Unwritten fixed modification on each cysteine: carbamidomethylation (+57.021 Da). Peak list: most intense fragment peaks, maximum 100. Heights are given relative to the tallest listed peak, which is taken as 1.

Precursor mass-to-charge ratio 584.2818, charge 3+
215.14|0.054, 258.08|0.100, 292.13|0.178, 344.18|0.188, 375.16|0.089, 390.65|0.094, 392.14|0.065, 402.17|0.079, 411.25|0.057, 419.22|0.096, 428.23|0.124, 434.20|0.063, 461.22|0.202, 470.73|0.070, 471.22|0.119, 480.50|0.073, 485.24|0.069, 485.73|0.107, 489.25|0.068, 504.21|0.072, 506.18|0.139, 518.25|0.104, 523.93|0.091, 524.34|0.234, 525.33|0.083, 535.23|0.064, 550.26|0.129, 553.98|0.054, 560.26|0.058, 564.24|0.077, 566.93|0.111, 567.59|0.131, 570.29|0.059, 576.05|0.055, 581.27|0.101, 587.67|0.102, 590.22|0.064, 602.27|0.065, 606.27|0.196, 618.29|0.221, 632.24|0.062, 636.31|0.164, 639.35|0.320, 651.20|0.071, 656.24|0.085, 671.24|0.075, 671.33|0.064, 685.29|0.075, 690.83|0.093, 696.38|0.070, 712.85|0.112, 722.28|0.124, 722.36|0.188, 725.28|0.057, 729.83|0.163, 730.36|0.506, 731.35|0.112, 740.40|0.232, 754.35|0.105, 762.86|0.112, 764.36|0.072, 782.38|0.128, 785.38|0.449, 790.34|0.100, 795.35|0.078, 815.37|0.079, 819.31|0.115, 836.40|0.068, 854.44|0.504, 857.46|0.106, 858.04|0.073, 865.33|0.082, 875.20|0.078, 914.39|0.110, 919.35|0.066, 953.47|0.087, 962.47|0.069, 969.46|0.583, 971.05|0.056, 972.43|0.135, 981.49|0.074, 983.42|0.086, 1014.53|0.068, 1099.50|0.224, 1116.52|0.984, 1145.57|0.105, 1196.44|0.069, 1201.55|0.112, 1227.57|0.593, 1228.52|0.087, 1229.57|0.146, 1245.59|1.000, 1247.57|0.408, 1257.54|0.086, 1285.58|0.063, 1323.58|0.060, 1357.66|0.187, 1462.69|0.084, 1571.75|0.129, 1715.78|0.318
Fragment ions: 292.13 b2 | 344.18 int TIE | 375.16 b3-H2O | 392.14 int EFD | 411.25 y3 | 419.22 y7-NH3 2+ | 485.24 y8 2+ | 524.34 y4 | 550.26 y9-NH3 2+ | 639.35 y5 | 671.33 y11-NH3 2+ | 730.36 y12 2+ | 740.40 y6 | 764.36 b6-H2O | 782.38 b6 | 785.38 y13-H2O 2+ | 854.44 y7 | 969.46 y8 | 1099.50 y9-NH3 | 1116.52 y9 | 1227.57 y10-H2O | 1245.59 y10 | 1323.58 b11-NH3
Proposed peptide: YQTIEFDNTDIHVR
Confidence: 99%
Calculated mass: 1749.8322 Da | Bonds covered: 9 of 13 | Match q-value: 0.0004 | Order not shown by the fragments: Y1-Q2, T3-I4, H12-R14

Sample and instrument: Cleavage enzyme: trypsin. For these measurements the instrument was timsTOF Pro.